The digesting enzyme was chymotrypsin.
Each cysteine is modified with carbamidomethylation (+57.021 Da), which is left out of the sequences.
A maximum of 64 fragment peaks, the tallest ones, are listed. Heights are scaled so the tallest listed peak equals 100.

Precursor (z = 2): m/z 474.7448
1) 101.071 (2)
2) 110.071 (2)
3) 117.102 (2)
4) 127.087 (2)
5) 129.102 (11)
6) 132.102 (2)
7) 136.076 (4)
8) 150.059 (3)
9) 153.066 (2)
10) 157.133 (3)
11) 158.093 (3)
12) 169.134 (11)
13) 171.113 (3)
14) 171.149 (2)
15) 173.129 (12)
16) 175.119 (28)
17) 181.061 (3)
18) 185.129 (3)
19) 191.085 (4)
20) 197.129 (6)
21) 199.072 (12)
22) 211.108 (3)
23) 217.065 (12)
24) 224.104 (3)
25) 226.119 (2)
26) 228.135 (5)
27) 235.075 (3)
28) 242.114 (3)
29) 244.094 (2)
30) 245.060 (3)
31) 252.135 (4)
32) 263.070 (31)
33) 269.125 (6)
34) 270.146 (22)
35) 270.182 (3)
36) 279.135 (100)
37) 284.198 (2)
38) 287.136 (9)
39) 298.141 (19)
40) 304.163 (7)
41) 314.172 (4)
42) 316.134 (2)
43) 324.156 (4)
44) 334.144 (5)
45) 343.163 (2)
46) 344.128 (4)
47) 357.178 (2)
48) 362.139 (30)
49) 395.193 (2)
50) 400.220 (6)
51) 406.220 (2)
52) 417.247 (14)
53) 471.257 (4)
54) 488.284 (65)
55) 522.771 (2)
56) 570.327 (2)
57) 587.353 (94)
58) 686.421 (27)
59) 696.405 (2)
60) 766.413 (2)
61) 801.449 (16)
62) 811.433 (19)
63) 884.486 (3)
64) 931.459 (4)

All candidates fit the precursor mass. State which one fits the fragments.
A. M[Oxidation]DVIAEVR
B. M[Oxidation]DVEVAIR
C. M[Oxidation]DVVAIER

Selected: C, M[Oxidation]DVVAIER. In terms of matched b and y ions, the counts are 6 for A, 6 for B and 9 for C.

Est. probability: 0.99
Explained peaks: 175.119 [y1] | 304.163 [y2] | 417.247 [y3] | 488.284 [y4] | 587.353 [y5] | 686.421 [y6] | 801.449 [y7] | 263.070 [b2] | 362.139 [b3] | 158.093 [y1-NH3] | 287.136 [y2-NH3] | 400.220 [y3-NH3] | 471.257 [y4-NH3] | 570.327 [y5-NH3] | 199.072 [b2-CH4SO] | 245.060 [b2-H2O] | 298.141 [b3-CH4SO] | 344.128 [b3-H2O] | 235.075 [a2] | 334.144 [a3] | 157.133 [internal-AI-CO] | 171.113 [internal-VA] | 185.129 [internal-AI] | 270.182 [internal-VVA] | 284.198 [internal-VAI] | 314.172 [internal-DVV]